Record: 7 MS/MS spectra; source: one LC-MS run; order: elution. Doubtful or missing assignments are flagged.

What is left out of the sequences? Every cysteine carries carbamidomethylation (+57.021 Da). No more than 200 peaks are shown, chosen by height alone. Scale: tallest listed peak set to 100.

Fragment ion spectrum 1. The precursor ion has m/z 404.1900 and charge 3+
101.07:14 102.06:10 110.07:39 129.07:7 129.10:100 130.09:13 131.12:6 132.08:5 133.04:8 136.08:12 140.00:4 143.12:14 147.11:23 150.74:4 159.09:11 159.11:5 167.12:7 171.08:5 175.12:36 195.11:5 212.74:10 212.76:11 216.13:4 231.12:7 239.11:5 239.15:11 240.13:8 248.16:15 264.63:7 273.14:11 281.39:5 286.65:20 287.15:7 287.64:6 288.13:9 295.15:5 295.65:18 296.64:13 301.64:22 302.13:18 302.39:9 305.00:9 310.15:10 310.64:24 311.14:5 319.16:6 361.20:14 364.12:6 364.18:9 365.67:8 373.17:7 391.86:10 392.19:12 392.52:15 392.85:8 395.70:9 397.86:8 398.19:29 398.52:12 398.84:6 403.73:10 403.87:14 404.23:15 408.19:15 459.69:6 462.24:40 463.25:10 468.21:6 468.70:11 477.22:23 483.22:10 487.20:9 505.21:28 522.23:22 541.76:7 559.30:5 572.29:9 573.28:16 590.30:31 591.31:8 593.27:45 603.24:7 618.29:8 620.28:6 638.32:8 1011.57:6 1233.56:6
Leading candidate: unassigned

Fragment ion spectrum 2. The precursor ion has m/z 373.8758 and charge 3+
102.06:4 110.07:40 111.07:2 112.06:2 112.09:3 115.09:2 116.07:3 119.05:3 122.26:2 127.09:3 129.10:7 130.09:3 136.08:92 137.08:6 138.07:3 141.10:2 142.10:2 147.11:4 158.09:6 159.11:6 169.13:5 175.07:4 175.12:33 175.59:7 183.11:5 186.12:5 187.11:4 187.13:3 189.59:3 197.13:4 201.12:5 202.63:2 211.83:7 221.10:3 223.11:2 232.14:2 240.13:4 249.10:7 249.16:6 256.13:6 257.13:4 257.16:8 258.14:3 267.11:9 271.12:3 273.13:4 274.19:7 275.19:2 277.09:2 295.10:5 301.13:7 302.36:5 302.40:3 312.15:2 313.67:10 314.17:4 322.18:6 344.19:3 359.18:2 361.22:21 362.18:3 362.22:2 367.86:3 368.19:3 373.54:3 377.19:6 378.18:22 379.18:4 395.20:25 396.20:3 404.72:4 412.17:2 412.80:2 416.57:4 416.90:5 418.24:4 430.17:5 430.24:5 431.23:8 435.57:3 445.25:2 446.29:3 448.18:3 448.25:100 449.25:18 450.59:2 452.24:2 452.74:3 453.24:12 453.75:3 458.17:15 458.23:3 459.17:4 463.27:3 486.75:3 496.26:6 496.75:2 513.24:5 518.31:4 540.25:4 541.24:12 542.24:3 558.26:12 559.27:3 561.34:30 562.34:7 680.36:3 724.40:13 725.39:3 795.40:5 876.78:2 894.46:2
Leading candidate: KKATEGSGSVR
Reliability: highly likely
Fragment assignments:
E immonium	102.06
R-NH3 immonium	112.09
b_2++	129.10
y_1-NH3+	158.09
y_1+	175.12
y_2-NH3+	257.16
y_6-NH3++	273.13
y_2+	274.19
y_2+ isotope	275.19
y_3-NH3+	344.19
y_3+	361.22
y_3+ isotope	362.22
y_4+	418.24
y_10++	496.26

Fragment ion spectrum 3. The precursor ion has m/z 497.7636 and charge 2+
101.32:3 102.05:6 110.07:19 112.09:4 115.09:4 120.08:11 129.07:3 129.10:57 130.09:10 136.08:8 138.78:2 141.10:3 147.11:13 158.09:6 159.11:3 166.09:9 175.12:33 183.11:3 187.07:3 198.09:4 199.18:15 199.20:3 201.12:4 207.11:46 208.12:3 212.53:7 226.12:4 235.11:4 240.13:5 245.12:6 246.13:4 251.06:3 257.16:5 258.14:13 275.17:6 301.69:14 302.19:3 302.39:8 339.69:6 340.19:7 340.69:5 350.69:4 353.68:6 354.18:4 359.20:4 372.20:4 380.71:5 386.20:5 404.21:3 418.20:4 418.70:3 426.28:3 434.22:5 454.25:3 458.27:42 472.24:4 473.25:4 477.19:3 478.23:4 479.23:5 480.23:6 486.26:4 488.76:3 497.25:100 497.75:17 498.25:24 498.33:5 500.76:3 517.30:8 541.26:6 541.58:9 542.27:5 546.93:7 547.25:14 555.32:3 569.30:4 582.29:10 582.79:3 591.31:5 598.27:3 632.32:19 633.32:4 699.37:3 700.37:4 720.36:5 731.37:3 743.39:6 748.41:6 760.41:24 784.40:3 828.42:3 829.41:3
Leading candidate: SFKDIEQK
Reliability: almost certain
Fragment assignments:
E immonium	102.05
F immonium	120.08
y_1-H2O+	129.10
y_1-NH3+	130.09
y_1+	147.11
a_2+	207.11
a_2+ isotope	208.12
b_2+	235.11
y_2-H2O+	257.16
y_2-NH3+	258.14
y_2+	275.17
y_6-NH3++	372.20
y_6++	380.71
y_3-H2O+	386.20
y_3+	404.21
y_7++	454.25
b_4+	478.23
internal-KDIE	486.26
parent-H2O++	488.76
y_4+	517.30
b_5+	591.31
y_5+	632.32
y_5+ isotope	633.32
b_6+	720.36
y_6-NH3+	743.39
y_6+	760.41

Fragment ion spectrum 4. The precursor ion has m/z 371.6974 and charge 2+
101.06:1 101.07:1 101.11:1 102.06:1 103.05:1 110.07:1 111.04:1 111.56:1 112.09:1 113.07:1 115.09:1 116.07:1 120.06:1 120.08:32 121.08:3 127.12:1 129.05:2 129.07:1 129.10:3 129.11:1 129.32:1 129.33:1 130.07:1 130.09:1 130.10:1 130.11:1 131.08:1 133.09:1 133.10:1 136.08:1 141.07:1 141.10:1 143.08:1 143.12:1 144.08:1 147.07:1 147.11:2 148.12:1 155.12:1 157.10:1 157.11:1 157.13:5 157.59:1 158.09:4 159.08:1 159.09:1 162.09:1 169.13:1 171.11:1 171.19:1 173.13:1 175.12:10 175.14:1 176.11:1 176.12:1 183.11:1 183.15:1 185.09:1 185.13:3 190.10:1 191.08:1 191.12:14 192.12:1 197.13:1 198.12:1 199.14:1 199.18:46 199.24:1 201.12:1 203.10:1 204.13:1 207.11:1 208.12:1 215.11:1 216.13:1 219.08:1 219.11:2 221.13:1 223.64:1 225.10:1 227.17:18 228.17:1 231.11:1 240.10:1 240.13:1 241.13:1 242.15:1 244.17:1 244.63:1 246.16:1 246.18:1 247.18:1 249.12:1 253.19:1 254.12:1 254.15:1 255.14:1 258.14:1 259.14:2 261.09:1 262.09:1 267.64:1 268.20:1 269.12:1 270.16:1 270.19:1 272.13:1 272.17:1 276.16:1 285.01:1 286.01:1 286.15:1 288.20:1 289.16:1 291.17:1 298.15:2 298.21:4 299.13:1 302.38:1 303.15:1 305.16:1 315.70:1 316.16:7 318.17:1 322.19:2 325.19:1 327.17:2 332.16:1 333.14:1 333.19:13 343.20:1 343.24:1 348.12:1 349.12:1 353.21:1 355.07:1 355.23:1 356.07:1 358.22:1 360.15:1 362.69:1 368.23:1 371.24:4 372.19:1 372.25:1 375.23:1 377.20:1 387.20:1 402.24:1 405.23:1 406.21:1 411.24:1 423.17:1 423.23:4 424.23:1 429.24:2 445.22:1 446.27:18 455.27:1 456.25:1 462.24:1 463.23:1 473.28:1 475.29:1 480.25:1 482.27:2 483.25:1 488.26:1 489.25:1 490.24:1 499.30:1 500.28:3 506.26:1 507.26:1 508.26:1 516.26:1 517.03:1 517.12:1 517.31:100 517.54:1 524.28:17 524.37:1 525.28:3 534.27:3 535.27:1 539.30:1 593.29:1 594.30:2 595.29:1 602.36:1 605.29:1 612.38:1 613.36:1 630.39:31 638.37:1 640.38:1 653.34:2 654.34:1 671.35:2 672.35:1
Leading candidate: no confident match

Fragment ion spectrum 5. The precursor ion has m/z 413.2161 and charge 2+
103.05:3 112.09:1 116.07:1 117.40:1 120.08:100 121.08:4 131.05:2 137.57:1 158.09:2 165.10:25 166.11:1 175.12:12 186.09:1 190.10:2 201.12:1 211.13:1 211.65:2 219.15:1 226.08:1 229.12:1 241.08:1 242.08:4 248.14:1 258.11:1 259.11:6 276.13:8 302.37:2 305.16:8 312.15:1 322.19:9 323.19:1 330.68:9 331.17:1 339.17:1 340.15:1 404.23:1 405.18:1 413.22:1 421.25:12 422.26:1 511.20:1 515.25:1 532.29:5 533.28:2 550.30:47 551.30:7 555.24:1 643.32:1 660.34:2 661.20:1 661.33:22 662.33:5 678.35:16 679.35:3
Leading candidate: no reliable match

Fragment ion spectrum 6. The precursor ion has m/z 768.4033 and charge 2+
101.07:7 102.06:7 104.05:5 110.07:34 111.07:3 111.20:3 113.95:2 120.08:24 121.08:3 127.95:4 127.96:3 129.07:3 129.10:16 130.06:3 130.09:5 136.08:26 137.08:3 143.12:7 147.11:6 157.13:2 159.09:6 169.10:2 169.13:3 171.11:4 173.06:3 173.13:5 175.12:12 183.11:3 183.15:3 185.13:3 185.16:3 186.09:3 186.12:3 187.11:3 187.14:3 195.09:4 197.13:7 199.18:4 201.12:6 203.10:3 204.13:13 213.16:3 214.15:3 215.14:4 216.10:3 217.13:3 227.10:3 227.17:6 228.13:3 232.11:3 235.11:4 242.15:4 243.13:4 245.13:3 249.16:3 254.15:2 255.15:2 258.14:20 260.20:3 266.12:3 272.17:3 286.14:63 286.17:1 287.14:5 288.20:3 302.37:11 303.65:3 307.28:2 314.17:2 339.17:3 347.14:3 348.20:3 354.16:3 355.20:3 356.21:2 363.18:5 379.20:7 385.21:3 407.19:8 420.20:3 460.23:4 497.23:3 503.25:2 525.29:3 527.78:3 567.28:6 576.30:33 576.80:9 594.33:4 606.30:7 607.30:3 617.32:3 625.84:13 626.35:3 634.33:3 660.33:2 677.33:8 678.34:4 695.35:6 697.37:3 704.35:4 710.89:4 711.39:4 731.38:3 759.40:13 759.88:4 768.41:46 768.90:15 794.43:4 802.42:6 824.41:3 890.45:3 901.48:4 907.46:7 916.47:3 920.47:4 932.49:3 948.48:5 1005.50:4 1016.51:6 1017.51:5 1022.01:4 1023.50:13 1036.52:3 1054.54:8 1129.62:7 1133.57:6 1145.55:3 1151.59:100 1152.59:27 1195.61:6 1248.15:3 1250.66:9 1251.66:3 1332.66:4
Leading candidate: unassigned

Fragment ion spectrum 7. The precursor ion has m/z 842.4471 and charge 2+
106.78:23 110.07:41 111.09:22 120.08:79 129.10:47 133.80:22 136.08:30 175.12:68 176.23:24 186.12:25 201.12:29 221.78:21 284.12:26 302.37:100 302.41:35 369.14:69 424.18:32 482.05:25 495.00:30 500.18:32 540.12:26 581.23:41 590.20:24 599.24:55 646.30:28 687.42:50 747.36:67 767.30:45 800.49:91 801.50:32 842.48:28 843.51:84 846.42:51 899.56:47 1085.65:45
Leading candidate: [Gln->pyro-Glu]-QWAETWVLTLAGVAR
Reliability: highly likely
Fragment assignments:
y_1+	175.12
b_5-H2O+	581.23
b_5+	599.24
y_7+	687.42
b_6-H2O+	767.30
y_8+	800.49
y_8+ isotope	801.50
y_9+	899.56
y_10+	1085.65

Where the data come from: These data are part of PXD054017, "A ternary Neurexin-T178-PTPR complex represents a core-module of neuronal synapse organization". The study covers Mus musculus and Rattus norvegicus. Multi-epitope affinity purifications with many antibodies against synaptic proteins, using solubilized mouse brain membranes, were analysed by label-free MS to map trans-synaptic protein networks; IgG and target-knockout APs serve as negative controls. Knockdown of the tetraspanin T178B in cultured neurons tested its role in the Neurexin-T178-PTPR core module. Sample details: material: brain membrane fraction; treatment: none (input membranes); method: Q Exactive HF-X, HCD top25. The digesting enzyme was trypsin. Fragmentation method: HCD.